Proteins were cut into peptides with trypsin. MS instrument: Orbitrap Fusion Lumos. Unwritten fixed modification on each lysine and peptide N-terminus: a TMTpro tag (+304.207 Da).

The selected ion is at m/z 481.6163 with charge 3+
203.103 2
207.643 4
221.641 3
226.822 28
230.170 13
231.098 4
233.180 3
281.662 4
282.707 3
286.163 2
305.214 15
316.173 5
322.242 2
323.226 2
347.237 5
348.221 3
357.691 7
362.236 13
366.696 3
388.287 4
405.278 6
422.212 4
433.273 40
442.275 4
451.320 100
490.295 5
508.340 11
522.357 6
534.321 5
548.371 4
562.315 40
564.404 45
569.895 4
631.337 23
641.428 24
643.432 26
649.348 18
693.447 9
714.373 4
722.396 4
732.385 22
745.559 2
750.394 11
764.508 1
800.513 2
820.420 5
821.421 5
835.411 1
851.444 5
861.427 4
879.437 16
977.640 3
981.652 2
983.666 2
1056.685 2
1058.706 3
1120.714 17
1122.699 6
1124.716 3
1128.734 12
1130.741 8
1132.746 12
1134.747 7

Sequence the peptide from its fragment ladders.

From precursor m/z 481.6163 and charge 3+, the neutral mass comes to 1441.827 Da.

For the y series, read from the C-terminus and start from water plus a proton (19.018):
y1 451.320: +432.302 = K(+304.21)
y2 564.404: +113.084 = L/I
y3 693.447: +129.043 = E
MH+ minus the last y ion: 749.39 = a gap of unknown composition

b-ion ladder, read starting at the N-terminus, from a single proton (1.007):
b1 362.236: +361.229 = G with the terminal +304.21
b2 433.273: +71.037 = A
b3 562.315: +129.042 = E
b4 649.348: +87.033 = S
b5 750.394: +101.046 = T
b6 879.437: +129.043 = E
Spacing between the final b ion and MH+ minus water: 545.39 = possibly K(+304.21) + L/I

The match is the peptide GAESTELK. Its calculated mass is 1441.827 Da. The ladders do not distinguish L from I.

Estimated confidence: near certain, 99%
Annotation:
internal TE-CO: 203.103
internal TE: 231.098
y2++: 282.707
whole tag: 305.214
b1: 362.236
a2: 405.278
b2: 433.273
y1: 451.320
a3: 534.321
b3: 562.315
y2: 564.404
b4-H2O: 631.337
b4: 649.348
y3: 693.447
a5: 722.396
b5-H2O: 732.385
b5: 750.394
a6: 851.444
b6-H2O: 861.427
b6: 879.437